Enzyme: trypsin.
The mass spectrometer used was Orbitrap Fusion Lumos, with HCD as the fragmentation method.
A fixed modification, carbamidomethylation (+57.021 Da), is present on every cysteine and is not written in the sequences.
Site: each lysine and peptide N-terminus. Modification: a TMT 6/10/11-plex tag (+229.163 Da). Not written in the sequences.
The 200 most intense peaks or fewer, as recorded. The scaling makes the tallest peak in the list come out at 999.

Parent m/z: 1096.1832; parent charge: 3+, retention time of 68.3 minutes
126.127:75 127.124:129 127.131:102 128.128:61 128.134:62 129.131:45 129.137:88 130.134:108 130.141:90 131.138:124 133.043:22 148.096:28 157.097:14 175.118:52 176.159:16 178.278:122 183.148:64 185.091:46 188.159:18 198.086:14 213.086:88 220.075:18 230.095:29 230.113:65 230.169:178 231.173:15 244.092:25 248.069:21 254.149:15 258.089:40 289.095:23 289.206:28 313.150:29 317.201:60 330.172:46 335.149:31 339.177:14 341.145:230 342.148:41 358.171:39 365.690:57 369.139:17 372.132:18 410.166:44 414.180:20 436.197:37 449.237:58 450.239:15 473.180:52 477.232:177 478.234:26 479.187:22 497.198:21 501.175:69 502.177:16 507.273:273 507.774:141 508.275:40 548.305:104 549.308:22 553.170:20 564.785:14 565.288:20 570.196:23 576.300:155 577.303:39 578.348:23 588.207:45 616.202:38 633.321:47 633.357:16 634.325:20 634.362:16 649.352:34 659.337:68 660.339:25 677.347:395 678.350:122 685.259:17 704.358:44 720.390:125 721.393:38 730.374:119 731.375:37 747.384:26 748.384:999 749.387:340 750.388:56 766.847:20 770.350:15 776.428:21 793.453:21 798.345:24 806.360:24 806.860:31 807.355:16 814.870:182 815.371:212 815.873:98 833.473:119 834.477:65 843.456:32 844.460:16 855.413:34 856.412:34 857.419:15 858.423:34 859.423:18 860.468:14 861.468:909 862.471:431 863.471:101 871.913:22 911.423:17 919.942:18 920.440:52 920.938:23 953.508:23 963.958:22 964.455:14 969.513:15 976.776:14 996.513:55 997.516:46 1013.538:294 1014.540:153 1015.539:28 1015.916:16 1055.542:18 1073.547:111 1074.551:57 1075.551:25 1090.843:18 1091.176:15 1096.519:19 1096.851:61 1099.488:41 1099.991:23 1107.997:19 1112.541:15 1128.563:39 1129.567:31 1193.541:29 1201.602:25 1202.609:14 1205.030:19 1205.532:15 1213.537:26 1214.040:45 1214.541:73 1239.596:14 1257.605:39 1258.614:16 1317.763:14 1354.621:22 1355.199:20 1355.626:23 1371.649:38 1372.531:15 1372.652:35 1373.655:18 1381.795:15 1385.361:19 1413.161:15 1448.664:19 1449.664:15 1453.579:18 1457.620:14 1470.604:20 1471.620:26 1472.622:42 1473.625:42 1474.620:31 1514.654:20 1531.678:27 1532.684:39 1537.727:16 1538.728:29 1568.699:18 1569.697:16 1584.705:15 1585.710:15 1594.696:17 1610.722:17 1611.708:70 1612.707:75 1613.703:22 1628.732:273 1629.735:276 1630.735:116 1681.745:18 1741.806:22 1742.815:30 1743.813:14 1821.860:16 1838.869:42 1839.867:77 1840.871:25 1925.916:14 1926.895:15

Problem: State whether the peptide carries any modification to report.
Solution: No modifications to list.

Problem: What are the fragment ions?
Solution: 126.127 reporter ion, 127.124 reporter ion, 127.131 reporter ion, 128.128 reporter ion, 128.134 reporter ion, 129.131 reporter ion, 129.137 reporter ion, 130.134 reporter ion, 130.141 reporter ion, 131.138 reporter ion, 133.043 imm C(cam), 157.097 SP-CO internal, 175.118 y1, 185.091 SP internal, 213.086 PD internal, 220.075 CS-CO internal, 230.095 PC-CO internal, 230.169 tag ion, 231.173 tag ion 13C, 244.092 DQ internal, 248.069 CS internal, 258.089 PC internal, 289.095 QC internal, 289.206 a1, 317.201 b1, 335.149 y2, 341.145 PDQ internal, 342.148 PDQ internal 13C, 372.132 PCN internal, 436.197 y3, 449.237 a2, 450.239 a2 13C, 473.180 QCSP internal, 477.232 b2, 478.234 b2 13C, 501.175 PDQC internal, 502.177 PDQC internal 13C, 507.273 y6²⁺, 507.774 y6²⁺ 13C, 508.275 y6²⁺ 13C2, 548.305 a3, 549.308 a3 13C, 564.785 y7²⁺, 565.288 y7²⁺ 13C, 576.300 b3, 577.303 b3 13C, 578.348 GYK internal, 588.207 PDQCS internal, 616.202 PCNED internal, 649.352 a4, 659.337 b4-H2O, 660.339 b4-H2O 13C, 677.347 b4, 678.350 b4 13C, 685.259 PDQCSP internal, 720.390 a5, 721.393 a5 13C, 730.374 b5-H2O, 731.375 b5-H2O 13C, 748.384 b5, 749.387 b5 13C, 750.388 b5 13C2, 776.428 y4-NH3, 793.453 y4, 806.360 y11-NH3²⁺, 806.860 y11-NH3²⁺ 13C, 807.355 y11-NH3²⁺ 13C2, 814.870 y11²⁺, 815.371 y11²⁺ 13C, 815.873 y11²⁺ 13C2, 833.473 a6, 834.477 a6 13C, 843.456 b6-H2O, 844.460 b6-H2O 13C, 861.468 b6, 862.471 b6 13C, 863.471 b6 13C2, 911.423 y13-NH3²⁺, 919.942 y13²⁺, 996.513 y6-NH3, 997.516 y6-NH3 13C, 1013.538 y6, 1014.540 y6 13C, 1015.539 y6 13C2, 1055.542 b8-H2O, 1073.547 b8, 1074.551 b8 13C, 1075.551 b8 13C2, 1128.563 y7, 1129.567 y7 13C, 1201.602 b9, 1202.609 b9 13C, 1205.030 y18-NH3²⁺, 1205.532 y18-NH3²⁺ 13C, 1213.537 y18²⁺, 1214.040 y18²⁺ 13C, 1214.541 y18²⁺ 13C2, 1239.596 y8-H2O, 1257.605 y8, 1258.614 y8 13C, 1354.621 y9-NH3, 1355.626 y9-NH3 13C, 1371.649 y9, 1372.652 y9 13C, 1373.655 y9 13C2, 1448.664 b11, 1449.664 b11 13C, 1514.654 y10-NH3, 1531.678 y10, 1532.684 y10 13C, 1610.722 y11-H2O, 1611.708 y11-NH3, 1612.707 y11-NH3 13C, 1613.703 y11-NH3 13C2, 1628.732 y11, 1629.735 y11 13C, 1630.735 y11 13C2, 1741.806 y12, 1742.815 y12 13C, 1743.813 y12 13C2, 1838.869 y13, 1839.867 y13 13C, 1840.871 y13 13C2, 1925.916 y14

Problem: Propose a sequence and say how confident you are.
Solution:
- SCVTAIPDQCSPLPCNEDGYKTCR (very high, 99%)

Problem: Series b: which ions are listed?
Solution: b1, b2, b3, b4, b5, b6, b8, b9 and b11.